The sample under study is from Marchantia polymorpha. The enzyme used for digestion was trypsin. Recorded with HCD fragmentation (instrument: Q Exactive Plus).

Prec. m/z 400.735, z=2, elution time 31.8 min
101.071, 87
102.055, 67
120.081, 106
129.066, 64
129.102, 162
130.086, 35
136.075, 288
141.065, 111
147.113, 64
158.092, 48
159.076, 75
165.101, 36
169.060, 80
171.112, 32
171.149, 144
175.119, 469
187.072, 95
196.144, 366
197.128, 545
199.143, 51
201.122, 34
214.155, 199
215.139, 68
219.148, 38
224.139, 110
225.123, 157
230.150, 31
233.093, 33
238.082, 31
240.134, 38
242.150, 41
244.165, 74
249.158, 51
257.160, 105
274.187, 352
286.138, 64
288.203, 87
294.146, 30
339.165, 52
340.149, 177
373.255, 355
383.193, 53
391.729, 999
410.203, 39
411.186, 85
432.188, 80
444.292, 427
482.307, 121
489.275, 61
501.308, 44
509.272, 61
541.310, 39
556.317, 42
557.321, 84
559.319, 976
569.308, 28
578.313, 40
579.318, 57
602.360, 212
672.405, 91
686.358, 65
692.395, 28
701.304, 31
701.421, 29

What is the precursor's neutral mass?
799.455 Da, where the mass equals 2 times (m/z − 1.00728).

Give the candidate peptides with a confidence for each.
QLDAVVR
Confidence in the match: very strong

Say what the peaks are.
a1 (101.071), y1-NH3 (158.092), internal DA-CO (159.076), internal AV (171.112), internal VV-CO (171.149), y1 (175.119), internal DA (187.072), internal VV (199.143), a2 (214.155), b2-H2O (224.139), b2-NH3 (225.123), b2 (242.150), y2-NH3 (257.160), y2 (274.187), internal DAV (286.138), b3-H2O (339.165), b3-NH3 (340.149), y3 (373.255), prec-H2O^2+ (391.729), b4-H2O (410.203), b4-NH3 (411.186), y4 (444.292), b5-H2O (509.272), y5-H2O (541.310), y5 (559.319), y6 (672.405)